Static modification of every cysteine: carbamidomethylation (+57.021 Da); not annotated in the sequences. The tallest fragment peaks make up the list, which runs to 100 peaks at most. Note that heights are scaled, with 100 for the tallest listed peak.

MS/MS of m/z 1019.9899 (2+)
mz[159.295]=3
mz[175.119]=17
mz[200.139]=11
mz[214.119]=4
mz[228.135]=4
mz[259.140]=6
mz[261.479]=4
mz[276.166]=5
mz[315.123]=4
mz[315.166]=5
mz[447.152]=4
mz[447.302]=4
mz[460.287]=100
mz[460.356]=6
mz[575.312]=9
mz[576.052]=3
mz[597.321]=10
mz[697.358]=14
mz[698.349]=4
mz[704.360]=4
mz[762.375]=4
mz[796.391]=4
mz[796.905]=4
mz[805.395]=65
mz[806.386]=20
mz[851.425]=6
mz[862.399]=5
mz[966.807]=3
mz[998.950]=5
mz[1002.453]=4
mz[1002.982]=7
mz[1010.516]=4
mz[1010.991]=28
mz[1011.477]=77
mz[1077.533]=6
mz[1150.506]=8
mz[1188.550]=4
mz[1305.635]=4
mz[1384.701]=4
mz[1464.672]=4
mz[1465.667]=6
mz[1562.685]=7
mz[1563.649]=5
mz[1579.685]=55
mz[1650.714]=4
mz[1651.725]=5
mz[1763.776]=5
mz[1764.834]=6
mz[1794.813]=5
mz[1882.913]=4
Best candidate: NISDSEAEVSRFEDAITR 99%
PTMs: none
Elemental formula: C84H135N25O34
Monoisotopic mass: 2037.9603 Da
Precursor mass error: +2.4 ppm
Intensity explained: 78%
Bonds covered: 12 of 17
Measured neutral mass: 2037.965 Da
Labelled peaks:
460.287 → y4
1011.477 → precursor-NH3²⁺
805.395 → y14²⁺
1579.685 → b14
1010.991 → precursor-H2O²⁺
175.119 → y1
697.358 → y12²⁺
200.139 → a2
597.321 → y10²⁺
575.312 → y5
851.425 → y7
1077.533 → y9-NH3
1465.667 → b13 M+1
259.140 → y2-NH3
1794.813 → y16-NH3
1651.725 → b15 M+1
276.166 → y2
315.166 → b3
1188.550 → b11
796.391 → y14-H2O²⁺
1650.714 → b15
1305.635 → y11-NH3
1464.672 → b13
228.135 → b2
704.360 → y6

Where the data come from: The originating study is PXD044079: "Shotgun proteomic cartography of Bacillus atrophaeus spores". The analysed material came from Bacillus atrophaeus ATCC 9372. Sample conditions: strain: ATCC 9372; material: spores; extract: SDS-PAGE single band, trypsin digest. Peptides were produced with trypsin as the protease. The peptides were measured on Q Exactive HF.